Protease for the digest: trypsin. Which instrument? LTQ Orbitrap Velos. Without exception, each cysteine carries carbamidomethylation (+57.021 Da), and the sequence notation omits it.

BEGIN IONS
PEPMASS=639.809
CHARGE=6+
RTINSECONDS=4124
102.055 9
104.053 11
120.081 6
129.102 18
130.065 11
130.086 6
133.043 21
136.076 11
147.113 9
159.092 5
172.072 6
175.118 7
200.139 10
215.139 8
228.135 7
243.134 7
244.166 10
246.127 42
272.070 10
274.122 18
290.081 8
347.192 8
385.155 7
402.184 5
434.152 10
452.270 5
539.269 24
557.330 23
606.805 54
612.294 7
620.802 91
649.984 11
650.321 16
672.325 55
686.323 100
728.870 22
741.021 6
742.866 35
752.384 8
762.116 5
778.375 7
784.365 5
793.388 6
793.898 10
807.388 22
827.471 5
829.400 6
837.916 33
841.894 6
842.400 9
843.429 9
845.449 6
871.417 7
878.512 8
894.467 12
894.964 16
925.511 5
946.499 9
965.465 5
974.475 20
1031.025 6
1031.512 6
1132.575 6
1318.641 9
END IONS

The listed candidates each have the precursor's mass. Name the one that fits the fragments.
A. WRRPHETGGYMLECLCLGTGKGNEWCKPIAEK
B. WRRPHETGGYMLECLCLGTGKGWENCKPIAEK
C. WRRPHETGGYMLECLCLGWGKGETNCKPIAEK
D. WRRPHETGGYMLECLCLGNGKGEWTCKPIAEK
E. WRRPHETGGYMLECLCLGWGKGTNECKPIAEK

D fits best. Totals of matched b and y ions: 15 for A, 15 for B, 15 for C, 19 for D and 15 for E.

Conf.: 99%
Fragment assignments:
102.055  immonium E
104.053  immonium M
129.102  y_1-H2O
130.086  y_1-NH3
133.043  immonium C(cam)
136.076  immonium Y
147.113  y_1
159.092  immonium W
172.072  int. GN
215.139  int. LE-CO
243.134  int. LE
246.127  int. CL-CO
272.070  int. EC-H2O
274.122  int. CL
290.081  int. EC
347.192  y_3
434.152  int. CLC
539.269  b_9++
557.330  y_5
612.294  b_10-NH3++
620.802  b_10++
649.984  y_17+++
650.321  y_17+++ iso1
686.323  b_11++
741.021  y_19+++
742.866  b_12++
752.384  y_13++
807.388  b_13++
829.400  y_15-NH3++
837.916  y_15++
845.449  y_7
894.467  y_16++
894.964  y_16++ iso1
946.499  y_8
965.465  y_17-H2O++
974.475  y_17++
1031.025  y_18++
1132.575  y_9
1318.641  y_11